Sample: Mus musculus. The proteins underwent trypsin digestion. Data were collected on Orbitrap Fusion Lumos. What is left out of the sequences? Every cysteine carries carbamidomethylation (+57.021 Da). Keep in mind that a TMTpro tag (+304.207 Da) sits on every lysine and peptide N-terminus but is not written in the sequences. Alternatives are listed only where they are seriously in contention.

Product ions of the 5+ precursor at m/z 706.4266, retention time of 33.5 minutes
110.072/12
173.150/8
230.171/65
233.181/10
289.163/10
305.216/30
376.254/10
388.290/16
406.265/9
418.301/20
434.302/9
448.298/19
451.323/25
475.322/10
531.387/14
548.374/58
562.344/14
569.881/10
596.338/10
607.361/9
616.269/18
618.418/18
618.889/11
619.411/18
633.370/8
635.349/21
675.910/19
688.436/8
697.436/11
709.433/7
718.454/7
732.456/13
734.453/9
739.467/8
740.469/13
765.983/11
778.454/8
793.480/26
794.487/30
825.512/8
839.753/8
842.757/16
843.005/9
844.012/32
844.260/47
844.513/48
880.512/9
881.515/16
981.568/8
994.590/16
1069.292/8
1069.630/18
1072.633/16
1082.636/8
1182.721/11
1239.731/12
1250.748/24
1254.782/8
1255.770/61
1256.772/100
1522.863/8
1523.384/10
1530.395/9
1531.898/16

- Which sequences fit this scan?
  TGKPMINLYTDKDTGKPK, high, 99%

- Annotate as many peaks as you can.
  305.216 is intact tag, 406.265 is b1, 434.302 is y1-NH3, 448.298 is b3^2, 451.323 is y1, 548.374 is y2, 562.344 is b5^2, 569.881 is y5^2, 618.889 is b6^2, 675.910 is b7^2, 732.456 is b8^2, 1530.395 is b17-H2O^2

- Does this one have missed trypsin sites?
  Missed cleavages: 1; C-terminal to K12.

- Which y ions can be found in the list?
  y1, y2 and y5.

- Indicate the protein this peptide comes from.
  TAF15 RNA polymerase II, TATA box binding protein (TBP)-associated factor (Taf15, Q8BQ46), residues 264 to 281.